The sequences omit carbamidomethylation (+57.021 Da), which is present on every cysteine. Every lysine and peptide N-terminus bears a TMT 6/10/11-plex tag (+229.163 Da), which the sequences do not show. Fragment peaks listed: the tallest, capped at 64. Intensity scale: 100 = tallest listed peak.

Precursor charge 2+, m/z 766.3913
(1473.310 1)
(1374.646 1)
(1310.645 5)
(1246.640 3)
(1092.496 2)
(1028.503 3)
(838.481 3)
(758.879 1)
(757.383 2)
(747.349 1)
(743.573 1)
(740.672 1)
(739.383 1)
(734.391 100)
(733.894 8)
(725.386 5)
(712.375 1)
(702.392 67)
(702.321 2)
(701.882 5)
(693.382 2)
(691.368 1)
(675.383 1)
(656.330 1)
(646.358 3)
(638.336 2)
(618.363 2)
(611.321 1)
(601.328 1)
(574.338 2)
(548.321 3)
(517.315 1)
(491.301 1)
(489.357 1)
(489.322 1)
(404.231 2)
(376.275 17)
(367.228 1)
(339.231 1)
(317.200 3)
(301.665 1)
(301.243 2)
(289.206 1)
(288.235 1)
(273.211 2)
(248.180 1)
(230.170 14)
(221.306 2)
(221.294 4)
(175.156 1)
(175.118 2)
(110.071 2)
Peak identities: y(1) = 376.275 | y(2) = 491.301 | y(3) = 638.336 | y(4) = 739.383 | b(1) = 317.200 | b(2) = 404.231 | b(3) = 517.315 | b(4) = 646.358 | y(3)-CH4SO = 574.338 | y(4)-CH4SO = 675.383 | b(8)-CH4SO = 1092.496 | a(1) = 289.206 | a(3) = 489.322 | a(4) = 618.363 | parent-CH4SO++ = 734.391 | parent-H2O++ = 757.383 | intact tag = 230.170
Possible peptides:
  SSLEM(ox)TM(ox)DK: probable, 90%
Monoisotopic mass: 1530.7675 Da
Precursor error: +0.3 ppm
Share of listed intensity explained: 53%
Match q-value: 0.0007
Order not fixed by the main ion series: none

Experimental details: This one is from Oceanidesulfovibrio marinus. The sample: run type: fraction series; strain: CS1; material: cells. Enzyme: trypsin. Instrument: Q Exactive Plus; fragmentation: HCD.